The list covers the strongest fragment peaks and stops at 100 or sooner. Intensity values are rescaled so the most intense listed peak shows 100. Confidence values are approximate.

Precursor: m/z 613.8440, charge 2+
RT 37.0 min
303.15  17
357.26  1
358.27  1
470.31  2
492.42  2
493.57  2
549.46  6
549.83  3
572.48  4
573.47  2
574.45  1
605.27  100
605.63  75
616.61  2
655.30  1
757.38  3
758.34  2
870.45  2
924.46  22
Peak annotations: 303.15 y3 +GAR, 757.38 y8, 870.45 y9 +L, 492.42 y10^2+ +I, 549.46 y11^2+ +N, 470.31 b4, 655.30 b6 +GK, 924.46 b9 +PGD, 605.27 p-H2O^2+, 605.63 p-NH3^2+
Likeliest peptide: ENILGKPGDGAR [99%]
Precursor error: +26.0 ppm; Source protein: Acyl-CoA dehydrogenase domain-containing protein (dsmv_3829, S7VHI5); Observed mass: 1225.673 Da

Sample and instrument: Derived from Desulfococcus multivorans DSM 2059. Experimental condition: strain: 1be1 (DSM 2059); material: cells; extract: whole-cell lysate, tryptic digest (soluble proteins, shotgun). The protein sample was treated with trypsin for digestion. The instrument used was Bruker Daltonics amaZon series. The fragment scans are low resolution (about ±0.5 m/z).